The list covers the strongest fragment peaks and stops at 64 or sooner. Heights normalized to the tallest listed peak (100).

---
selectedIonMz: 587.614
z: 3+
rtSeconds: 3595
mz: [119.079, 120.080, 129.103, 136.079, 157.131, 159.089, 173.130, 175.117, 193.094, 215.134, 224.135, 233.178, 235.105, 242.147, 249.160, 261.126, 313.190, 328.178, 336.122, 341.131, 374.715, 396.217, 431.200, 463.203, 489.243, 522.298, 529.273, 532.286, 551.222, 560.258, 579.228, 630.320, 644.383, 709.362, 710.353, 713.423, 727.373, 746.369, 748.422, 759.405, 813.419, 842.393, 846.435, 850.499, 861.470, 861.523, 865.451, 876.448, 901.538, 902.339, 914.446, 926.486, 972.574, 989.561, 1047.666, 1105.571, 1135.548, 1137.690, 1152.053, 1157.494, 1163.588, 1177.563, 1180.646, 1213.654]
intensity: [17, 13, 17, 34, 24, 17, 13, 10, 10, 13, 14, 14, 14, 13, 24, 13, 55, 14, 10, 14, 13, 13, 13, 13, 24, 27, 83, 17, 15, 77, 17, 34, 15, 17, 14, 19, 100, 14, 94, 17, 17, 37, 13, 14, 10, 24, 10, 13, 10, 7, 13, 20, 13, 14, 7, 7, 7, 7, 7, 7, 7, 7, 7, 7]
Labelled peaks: 175.117 y1 +R, 529.273 y4 +PQE, 630.320 y5 +T, 727.373 y6 +P, 842.393 y7 +D, 336.122 b3 +GYD, 579.228 b5 +GW, 709.362 y6-H2O, 710.353 y6-NH3, 193.094 a2, 551.222 a5, 136.079 immonium Y
Sequence: GYDGWQVLDPTPQER (near certain)
Chemical formula: C78H113N21O26
Calculated mass: 1759.8166 Da
Bond coverage: 7 of 14
Precursor neutral mass: 1759.820 Da
Residues the ladder does not order: G1-D3, G4-W5, Q6-L8, P12-E14

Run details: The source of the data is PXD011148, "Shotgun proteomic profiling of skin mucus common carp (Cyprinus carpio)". Source organism: Cyprinus carpio. The sample: material: skin mucus; treatment: Ichthyophthirius multifiliis exposure by cohabitation; time: 9 days post-exposure; group: exposed 9 days. The protease here was trypsin. MS used: TripleTOF 5600.